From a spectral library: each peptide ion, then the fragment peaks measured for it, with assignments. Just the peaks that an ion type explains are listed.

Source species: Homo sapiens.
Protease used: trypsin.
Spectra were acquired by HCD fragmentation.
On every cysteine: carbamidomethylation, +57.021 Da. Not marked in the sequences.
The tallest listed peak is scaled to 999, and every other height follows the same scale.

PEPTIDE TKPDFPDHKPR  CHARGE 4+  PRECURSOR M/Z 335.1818
110.072 302 Imm-H
120.082 773 Imm-F
175.120 189 y1
185.093 109 int(PD-CO)
212.141 104 b2-H2O
213.089 508 int(PD)
221.620 52 b4²⁺
230.151 188 b2
250.475 42 y6³⁺
253.095 69 int(DH)
255.147 45 y2-NH3
266.163 83 int(HK)
269.168 999 y4²⁺
272.174 548 y2
317.677 66 y5-H2O²⁺
326.683 164 y5²⁺
341.185 40 int(KPD)
350.148 83 int(PDH)
360.158 121 int(PDF)
366.204 378 y6-H2O²⁺
370.191 68 y9³⁺
375.209 749 y6²⁺
400.270 353 y3
424.221 41 b4-H2O
442.232 202 b4
448.745 122 y7²⁺
506.260 50 y8²⁺
537.330 395 y4
554.784 75 y9²⁺
652.356 195 y5
749.412 95 y6
Estimated probability: 0.99

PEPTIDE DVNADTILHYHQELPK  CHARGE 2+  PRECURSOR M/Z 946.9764
102.055 66 Imm-E
110.072 123 Imm-H
129.103 300 y1-H2O
130.086 79 y1-NH3
136.076 172 Imm-Y
147.113 240 y1
186.088 136 int(NA)
187.108 303 a2
215.103 236 b2
215.139 37 int(TI)
217.081 39 int(DT)
226.155 219 y2-H2O
244.166 999 y2
301.117 42 int(NAD)
329.147 253 b3
357.249 124 y3
400.183 143 b4
402.164 37 int(NADT)
486.292 67 y4
598.243 126 b6-H2O
599.235 38 b6-NH3
614.350 87 y5
616.256 129 b6
689.875 40 y11²⁺
704.334 98 b12²⁺
711.333 118 b7-H2O
751.416 164 y6
760.344 65 b13-NH3²⁺
768.861 185 b13²⁺
825.403 39 b14²⁺
839.933 41 y14²⁺
842.425 38 b8
914.481 175 y7
938.459 93 parent-NH3²⁺
979.486 130 b9
1051.530 231 y8
1142.544 97 b10
1164.609 224 y9
1277.689 81 y10
1279.622 80 b11
1378.735 43 y11
1407.663 42 b12
1493.772 40 y12
1536.714 108 b13
1649.793 113 b14
Estimated probability: 0.99

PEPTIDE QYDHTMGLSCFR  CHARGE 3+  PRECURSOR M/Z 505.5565
101.072 108 a1
104.053 206 Imm-M
110.072 203 Imm-H
120.081 241 Imm-F
136.076 272 Imm-Y
158.093 93 y1-NH3
175.119 395 y1
201.123 86 int(LS)
253.094 123 int(DH)
263.607 116 b4-H2O²⁺
285.128 79 y4²⁺
305.162 91 y2-NH3
314.130 324 b5-H2O²⁺
322.189 184 y2
389.146 70 b3-H2O
408.162 105 b7-H2O²⁺
482.219 301 y3
526.204 120 b4-H2O
527.185 125 b4-NH3
569.251 999 y4
628.237 306 b5-NH3
682.336 135 y5
739.356 643 y6
816.299 378 b7-NH3
870.396 176 y7
971.444 83 y8
Estimated probability: 0.99

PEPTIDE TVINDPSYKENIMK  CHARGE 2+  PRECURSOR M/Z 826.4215
104.053 61 Imm-M
129.102 280 y1-H2O
130.086 135 y1-NH3
136.075 44 Imm-Y
147.113 273 y1
173.128 941 a2
185.091 43 int(PS)
201.123 999 b2
228.133 157 int(IN)
230.077 107 int(ND)
258.144 67 int(KE)
278.153 238 y2
314.207 147 b3
343.161 462 int(IND)
476.250 40 int(PSYK)
505.281 69 y4
543.277 110 b5
555.286 250 y9²⁺
612.800 49 y10²⁺
634.323 101 y5
669.822 110 y11²⁺
719.335 61 int(PSYKEN)
726.363 242 y12²⁺
726.864 243 y12²⁺ 13C
762.424 58 y6
817.423 47 parent-H2O²⁺
817.913 104 parent-NH3²⁺
1012.515 55 y8
1092.541 37 y9-NH3
1109.565 576 y9
1224.589 87 y10
1261.600 40 b11
1321.612 39 y11-NH3
1338.632 164 y11
1374.681 34 b12
1451.721 91 y12
Estimated probability: 0.99

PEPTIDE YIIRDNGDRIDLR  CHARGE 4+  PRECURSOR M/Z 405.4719
136.076 999 Imm-Y
158.092 48 y1-NH3
175.119 250 y1
249.159 167 a2
271.175 43 y2-NH3
288.202 645 y2
336.710 49 y5²⁺
385.217 74 y3-H2O
403.231 38 y3
448.242 220 y11³⁺
479.754 57 y8²⁺
485.938 117 y12³⁺
486.273 122 y12³⁺ 13C
528.264 219 y9-H2O²⁺
537.270 42 y9²⁺
Estimated probability: 0.99